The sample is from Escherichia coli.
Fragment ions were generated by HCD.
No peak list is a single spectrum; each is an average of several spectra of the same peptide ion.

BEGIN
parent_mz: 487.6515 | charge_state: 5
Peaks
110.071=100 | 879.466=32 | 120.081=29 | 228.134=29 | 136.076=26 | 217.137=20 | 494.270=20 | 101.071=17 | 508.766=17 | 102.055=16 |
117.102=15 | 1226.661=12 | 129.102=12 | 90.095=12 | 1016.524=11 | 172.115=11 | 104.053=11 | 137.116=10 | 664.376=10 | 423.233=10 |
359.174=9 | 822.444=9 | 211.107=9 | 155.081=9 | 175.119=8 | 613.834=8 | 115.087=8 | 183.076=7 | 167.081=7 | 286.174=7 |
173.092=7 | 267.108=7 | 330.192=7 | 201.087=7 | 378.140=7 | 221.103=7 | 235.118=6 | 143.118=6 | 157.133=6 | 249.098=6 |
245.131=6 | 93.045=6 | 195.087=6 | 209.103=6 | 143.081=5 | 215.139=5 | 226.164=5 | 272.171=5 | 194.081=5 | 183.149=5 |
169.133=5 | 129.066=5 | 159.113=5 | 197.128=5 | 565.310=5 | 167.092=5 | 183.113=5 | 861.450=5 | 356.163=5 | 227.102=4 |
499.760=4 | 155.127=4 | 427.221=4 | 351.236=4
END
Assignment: VQMLAQAAEEHPLHGGTGIAHTR(+10.01)
Est. probability: 99%
Mods: a heavy SILAC label on R23
Intensity explained: 64%
Bonds covered: 11 of 22
Species: Escherichia coli
Fragment matches:
286.174: y2
423.233: y3
494.270: y4
664.376: y6
822.444: y8
879.466: y9
1016.524: y10
508.766: y10^2
565.310: y11^2
1226.661: y12
613.834: y12^2
228.134: b2
359.174: b3
861.450: y9-H2O
499.760: y10-H2O^2
211.107: b2-NH3
115.087: int. AA-CO
143.081: int. AA
167.092: int. HG-CO
173.092: int. AE-CO
183.076: int. AE-H2O
195.087: int. HG
201.087: int. AE
209.103: int. AH
217.137: int. ML-CO
235.118: int. HP
245.131: int. ML
249.098: int. EH-H2O
267.108: int. EH
101.071: imm(Q)
102.055: imm(E)
104.053: imm(M)
110.071: imm(H)